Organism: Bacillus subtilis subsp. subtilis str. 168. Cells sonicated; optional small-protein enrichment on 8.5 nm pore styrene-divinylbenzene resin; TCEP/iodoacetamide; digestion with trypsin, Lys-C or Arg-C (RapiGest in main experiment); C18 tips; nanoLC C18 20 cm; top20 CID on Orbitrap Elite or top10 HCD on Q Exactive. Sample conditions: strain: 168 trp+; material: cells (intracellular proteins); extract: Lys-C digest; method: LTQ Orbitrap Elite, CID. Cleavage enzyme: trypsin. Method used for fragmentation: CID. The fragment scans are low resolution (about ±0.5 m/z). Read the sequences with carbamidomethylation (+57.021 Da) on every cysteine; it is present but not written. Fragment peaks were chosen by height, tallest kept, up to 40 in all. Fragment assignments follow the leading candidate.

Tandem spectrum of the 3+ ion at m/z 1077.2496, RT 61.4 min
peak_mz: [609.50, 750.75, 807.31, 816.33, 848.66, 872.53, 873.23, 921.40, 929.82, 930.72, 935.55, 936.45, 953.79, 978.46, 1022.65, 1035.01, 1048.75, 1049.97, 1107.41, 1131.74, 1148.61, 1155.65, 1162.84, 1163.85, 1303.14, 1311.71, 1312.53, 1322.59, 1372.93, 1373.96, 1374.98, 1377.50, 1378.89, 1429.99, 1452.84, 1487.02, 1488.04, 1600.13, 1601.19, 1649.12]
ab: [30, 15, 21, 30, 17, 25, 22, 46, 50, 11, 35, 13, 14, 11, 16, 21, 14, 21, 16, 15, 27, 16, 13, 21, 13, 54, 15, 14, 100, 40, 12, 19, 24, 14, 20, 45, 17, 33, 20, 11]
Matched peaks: [(848.66, "y7+"), (935.55, "y8+"), (1048.75, "y9+"), (1162.84, "y10+"), (1372.93, "y12+"), (1487.02, "y13+"), (1600.13, "y14+"), (1311.71, "y26++"), (609.50, "b6+"), (1131.74, "b12+"), (816.33, "b18++"), (872.53, "b19++"), (929.82, "b20++"), (1035.01, "b22++"), (1148.61, "b24++"), (750.75, "b17-H2O++"), (807.31, "b18-H2O++"), (978.46, "y18++ or b21++"), (936.45, "y8+ M+1"), (1373.96, "y12+ M+1"), (1488.04, "y13+ M+1"), (1601.19, "y14+ M+1")]
Possible identities:
  GVHAIMPGASPIGSGQGILNPLNLSFIIEQAK - fairly high
PTMs: none
Monoisotopic mass: 3228.7329 Da
Precursor mass error: -1.8 ppm
Backbone bonds with an ion: 9 of 31
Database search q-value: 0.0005
Protein: Thiazole synthase (thiG, O31618)
Organism: Bacillus subtilis
Precursor neutral mass: 3228.727 Da